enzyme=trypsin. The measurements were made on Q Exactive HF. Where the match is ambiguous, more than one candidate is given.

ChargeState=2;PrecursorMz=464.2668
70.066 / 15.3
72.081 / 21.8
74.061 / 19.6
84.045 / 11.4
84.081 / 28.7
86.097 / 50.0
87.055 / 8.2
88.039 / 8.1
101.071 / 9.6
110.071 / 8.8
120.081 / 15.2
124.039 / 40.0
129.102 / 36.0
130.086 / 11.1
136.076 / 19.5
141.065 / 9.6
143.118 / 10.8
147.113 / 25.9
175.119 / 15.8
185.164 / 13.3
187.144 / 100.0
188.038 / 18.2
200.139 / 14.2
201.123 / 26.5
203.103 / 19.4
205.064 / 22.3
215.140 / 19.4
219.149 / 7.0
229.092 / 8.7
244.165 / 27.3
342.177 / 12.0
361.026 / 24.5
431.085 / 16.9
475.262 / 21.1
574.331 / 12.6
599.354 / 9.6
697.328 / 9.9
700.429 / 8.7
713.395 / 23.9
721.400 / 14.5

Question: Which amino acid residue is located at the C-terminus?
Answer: K (lysine).

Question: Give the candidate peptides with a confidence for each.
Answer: TLNNIQPK
Assignment confidence: 99%

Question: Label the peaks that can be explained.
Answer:
147.113 y1
244.165 y2
599.354 y5
713.395 y6
215.140 b2
129.102 y1-H2O
130.086 y1-NH3
74.061 a1
187.144 a2
342.177 int. LNN
70.066 P immonium
84.045 Q-NH3 immonium
84.081 K-NH3 immonium
86.097 L/I immonium
87.055 N immonium
101.071 Q immonium

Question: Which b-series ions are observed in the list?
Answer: b2.